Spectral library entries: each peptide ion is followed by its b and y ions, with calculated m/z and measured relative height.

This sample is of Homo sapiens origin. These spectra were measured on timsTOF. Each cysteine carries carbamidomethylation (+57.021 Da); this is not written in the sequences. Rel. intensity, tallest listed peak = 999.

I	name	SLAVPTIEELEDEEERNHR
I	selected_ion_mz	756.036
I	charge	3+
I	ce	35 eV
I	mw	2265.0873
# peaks
272.160 [451] [b3]
371.229 [267] [b4]
582.322 [535] [y4]
792.848 [438] [y12++]
899.914 [276] [y14++]
948.440 [999] [y15++]
997.974 [324] [y16++]
1033.493 [298] [y17++]
//

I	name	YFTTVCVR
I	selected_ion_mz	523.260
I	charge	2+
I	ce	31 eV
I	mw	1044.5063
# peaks
311.139 [199] [b2]
412.187 [94] [b3]
434.218 [236] [y3]
533.286 [55] [y4]
634.334 [632] [y5]
735.382 [999] [y6]
772.333 [129] [b6]
882.450 [189] [y7]
//

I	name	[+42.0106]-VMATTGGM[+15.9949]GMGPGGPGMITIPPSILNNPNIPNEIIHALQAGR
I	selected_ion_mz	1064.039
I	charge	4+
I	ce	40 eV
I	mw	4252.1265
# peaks
544.320 [424] [y5]
615.357 [246] [y6]
752.416 [56] [y7]
1141.124 [541] [y21++]
1189.651 [999] [y22++]
1296.716 [854] [y24++]
1318.723 [307] [y12]
//

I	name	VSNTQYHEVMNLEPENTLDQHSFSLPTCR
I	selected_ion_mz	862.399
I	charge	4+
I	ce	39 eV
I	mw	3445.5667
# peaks
402.198 [253] [b4]
529.749 [669] [b9++]
530.257 [352] [b5]
533.250 [249] [y4]
595.269 [416] [b10++]
652.290 [352] [b11++]
674.309 [309] [y11++]
708.832 [489] [b12++]
730.851 [463] [y12++]
733.366 [214] [y6]
773.354 [180] [b13++]
781.375 [223] [y13++]
830.379 [304] [b7]
838.396 [433] [y14++]
880.435 [334] [y7]
902.918 [227] [y15++]
951.444 [999] [y16++]
959.422 [133] [b8]
967.467 [232] [y8]
1015.965 [249] [y17++]
1058.490 [270] [b9]
1104.526 [321] [y9]
1129.529 [407] [y19++]
1189.531 [232] [b10]
1195.049 [304] [y20++]
1232.584 [201] [y10]
1240.561 [214] [b21++]
1303.574 [163] [b11]
1347.611 [133] [y11]
//

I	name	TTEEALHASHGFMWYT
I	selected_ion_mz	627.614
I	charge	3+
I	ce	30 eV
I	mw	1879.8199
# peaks
469.208 [655] [y3]
532.225 [520] [b5]
567.762 [705] [b11++]
641.297 [806] [b12++]
645.309 [999] [b6]
706.817 [445] [b13++]
747.317 [604] [y5]
782.368 [327] [b7]
799.856 [655] [b14++]
839.870 [479] [y14++]
853.405 [411] [b8]
1281.586 [806] [b12]
//

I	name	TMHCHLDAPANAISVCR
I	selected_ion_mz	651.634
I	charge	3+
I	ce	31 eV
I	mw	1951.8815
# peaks
521.250 [430] [y4]
567.745 [698] [b10++]
624.766 [999] [b11++]
634.334 [988] [y5]
780.328 [612] [b6]
819.414 [430] [y7]
966.392 [311] [b8]
1173.568 [462] [y11]
//

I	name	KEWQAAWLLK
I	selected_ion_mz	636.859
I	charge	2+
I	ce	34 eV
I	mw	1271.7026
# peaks
258.145 [755] [b2]
260.197 [999] [y2]
373.281 [422] [y3]
559.360 [682] [y4]
630.397 [552] [y5]
701.434 [641] [y6]
714.357 [991] [b6]
829.493 [325] [y7]
900.436 [536] [b7]
1013.520 [552] [b8]
1126.604 [309] [b9]
1144.615 [512] [y9]
//

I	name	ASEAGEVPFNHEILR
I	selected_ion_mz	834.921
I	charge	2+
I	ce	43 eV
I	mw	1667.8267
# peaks
288.119 [195] [b3]
359.156 [187] [b4]
401.287 [195] [y3]
416.178 [176] [b5]
530.330 [200] [y4]
545.220 [639] [b6]
644.289 [203] [b7]
667.389 [195] [y5]
781.432 [152] [y6]
888.410 [163] [b9]
928.500 [80] [y7]
1025.553 [999] [y8]
1124.621 [59] [y9]
1253.664 [144] [y10]
1310.685 [216] [y11]
1381.722 [166] [y12]
//

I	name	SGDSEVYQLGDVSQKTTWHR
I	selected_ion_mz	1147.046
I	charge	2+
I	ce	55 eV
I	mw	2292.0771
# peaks
476.162 [999] [b5]
575.231 [908] [b6]
738.294 [555] [b7]
1036.458 [767] [b10]
1142.607 [242] [y9]
1427.739 [545] [y12]
//

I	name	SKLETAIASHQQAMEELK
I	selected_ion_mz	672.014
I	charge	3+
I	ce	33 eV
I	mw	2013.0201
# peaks
260.197 [633] [y2]
458.261 [516] [b4]
518.282 [758] [y4]
630.346 [350] [b6]
692.848 [833] [y12++]
720.360 [183] [y6]
728.367 [941] [y13++]
778.891 [891] [y14++]
814.467 [466] [b8]
843.412 [758] [y15++]
848.418 [999] [y7]
877.923 [500] [b16++]
899.954 [666] [y16++]
934.465 [516] [b17++]
976.477 [433] [y8]
1113.536 [350] [y9]
//

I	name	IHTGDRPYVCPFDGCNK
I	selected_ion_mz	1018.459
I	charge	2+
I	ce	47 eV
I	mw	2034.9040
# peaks
261.156 [942] [y2]
352.198 [999] [b3]
478.208 [169] [y4]
837.356 [387] [y7]
1039.532 [218] [b9]
//

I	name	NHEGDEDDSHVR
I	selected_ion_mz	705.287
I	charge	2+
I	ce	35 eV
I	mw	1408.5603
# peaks
252.109 [644] [b2]
381.152 [763] [b3]
438.173 [526] [b4]
498.278 [806] [y4]
553.200 [569] [b5]
613.305 [774] [y5]
682.243 [322] [b6]
728.332 [215] [y6]
857.375 [537] [y7]
912.297 [924] [b8]
972.402 [494] [y8]
1029.423 [591] [y9]
1158.466 [999] [y10]
1235.456 [97] [b11]
//